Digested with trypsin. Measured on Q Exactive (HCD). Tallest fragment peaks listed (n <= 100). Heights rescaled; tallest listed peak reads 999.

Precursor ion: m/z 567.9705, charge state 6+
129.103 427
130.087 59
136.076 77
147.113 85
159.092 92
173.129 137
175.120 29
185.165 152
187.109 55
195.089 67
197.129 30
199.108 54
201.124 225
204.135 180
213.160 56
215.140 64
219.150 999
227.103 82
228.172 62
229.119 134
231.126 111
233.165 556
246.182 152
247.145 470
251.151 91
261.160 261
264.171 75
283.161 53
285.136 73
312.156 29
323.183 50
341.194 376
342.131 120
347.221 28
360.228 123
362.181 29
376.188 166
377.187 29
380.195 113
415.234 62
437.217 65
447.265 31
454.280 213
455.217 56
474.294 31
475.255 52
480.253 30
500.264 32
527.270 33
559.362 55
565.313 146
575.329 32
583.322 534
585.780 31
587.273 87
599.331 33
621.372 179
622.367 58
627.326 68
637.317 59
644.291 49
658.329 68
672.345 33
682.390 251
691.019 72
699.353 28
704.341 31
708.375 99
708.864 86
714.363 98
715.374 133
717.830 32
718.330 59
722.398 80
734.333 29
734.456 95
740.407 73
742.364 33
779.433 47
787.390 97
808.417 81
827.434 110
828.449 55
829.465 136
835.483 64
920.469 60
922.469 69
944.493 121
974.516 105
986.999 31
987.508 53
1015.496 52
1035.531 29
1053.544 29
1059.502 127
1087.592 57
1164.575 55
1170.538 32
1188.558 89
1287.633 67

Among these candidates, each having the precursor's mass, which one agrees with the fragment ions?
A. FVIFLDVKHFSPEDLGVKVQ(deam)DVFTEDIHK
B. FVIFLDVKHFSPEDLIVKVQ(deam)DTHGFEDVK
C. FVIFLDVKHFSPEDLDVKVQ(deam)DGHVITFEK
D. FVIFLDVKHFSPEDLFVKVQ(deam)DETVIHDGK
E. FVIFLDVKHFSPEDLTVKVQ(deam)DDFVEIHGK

Answer: E
In terms of matched b and y ions, the counts are 9 for A, 10 for B, 9 for C, 9 for D and 20 for E.

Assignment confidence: confident
Fragment assignments: a_2+ = 219.150, int IF-CO = 233.165, y_5+ = 583.322, b_2+ = 247.145, y_1-H2O+ = 129.103, y_3+ = 341.194, int IF = 261.160, y_6+ = 682.390, int TV = 201.124, y_4+ = 454.280, y_2+ = 204.135, int FLD = 376.188, int VI-CO = 185.165, y_5-H2O+ = 565.313, int TV-CO = 173.129, y_7+ = 829.465, int LD = 229.119, y_9+ = 1059.502, b_3+ = 360.228, y_8+ = 944.493, int PED = 342.131, int EIH = 380.195, y_12++ = 708.375, int IH = 251.151, y_10+ = 1188.558, y_1+ = 147.113, int PE = 227.103, y_14++ = 808.417, int HF = 285.136, y_16++ = 922.469, y_17+++ = 658.329, int HG = 195.089, y_11+ = 1287.633, int EIHG = 437.217, int LT = 215.140, y_7++ = 415.234, int VK = 228.172, y_1-NH3+ = 130.087, int PEDL = 455.217, int VI = 213.160, y_2-NH3+ = 187.109, int PE-CO = 199.108, y_5-H2O++ = 283.161, y_17++ iso1 = 987.508, int FLDV = 475.255, y_3-H2O+ = 323.183, int KHFS = 500.264, y_10-H2O+ = 1170.538, y_17++ = 986.999, y_10-H2O++ = 585.780, int LT-H2O = 197.129, y_18++ = 1035.531, int EIH-H2O = 362.181, y_12-H2O++ = 699.353